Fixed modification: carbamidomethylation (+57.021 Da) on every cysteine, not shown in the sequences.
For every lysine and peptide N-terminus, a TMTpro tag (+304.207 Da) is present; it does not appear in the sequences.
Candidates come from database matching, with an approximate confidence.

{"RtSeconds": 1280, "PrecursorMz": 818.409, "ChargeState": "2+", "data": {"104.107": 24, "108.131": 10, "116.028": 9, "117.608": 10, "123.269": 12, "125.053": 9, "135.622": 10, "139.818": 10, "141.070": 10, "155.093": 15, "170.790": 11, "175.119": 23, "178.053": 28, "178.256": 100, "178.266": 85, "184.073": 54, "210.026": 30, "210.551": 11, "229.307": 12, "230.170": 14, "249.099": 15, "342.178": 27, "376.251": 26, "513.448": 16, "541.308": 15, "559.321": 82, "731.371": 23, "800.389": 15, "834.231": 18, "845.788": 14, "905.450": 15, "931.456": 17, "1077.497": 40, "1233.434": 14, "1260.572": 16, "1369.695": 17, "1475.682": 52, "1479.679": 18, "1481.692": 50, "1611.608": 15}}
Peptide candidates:
1. AAEEAEGDVTPSR, probability 90%
Modified residues: only the fixed ones | Calculated mass: 1634.8072 Da | Matched intensity: 29% | Cleavages seen: 5 of 12 | Source protein: Transforming, acidic coiled-coil containing protein 2 (Tacc2, E9Q8T1) | Position in protein: 1632-1644 | Measured neutral mass: 1634.803 Da | Residues the ladder does not order: A2-E4, A5-E6, G7-D8, V9-S12
Peak labels: y1 175.119, y3-17 342.178, b1 376.251, y5-18 541.308, y5 559.321, y7 731.371, b6 905.450, y9 931.456, b8 1077.497, y12 1260.572

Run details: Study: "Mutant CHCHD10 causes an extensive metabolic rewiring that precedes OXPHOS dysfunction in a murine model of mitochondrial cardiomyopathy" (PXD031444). The sample is from Mus musculus. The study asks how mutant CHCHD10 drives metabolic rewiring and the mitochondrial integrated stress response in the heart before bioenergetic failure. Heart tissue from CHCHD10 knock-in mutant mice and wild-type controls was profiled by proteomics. Experimental condition: material: heart. Cleavage enzyme: trypsin. These are HCD spectra acquired on Orbitrap Fusion Lumos.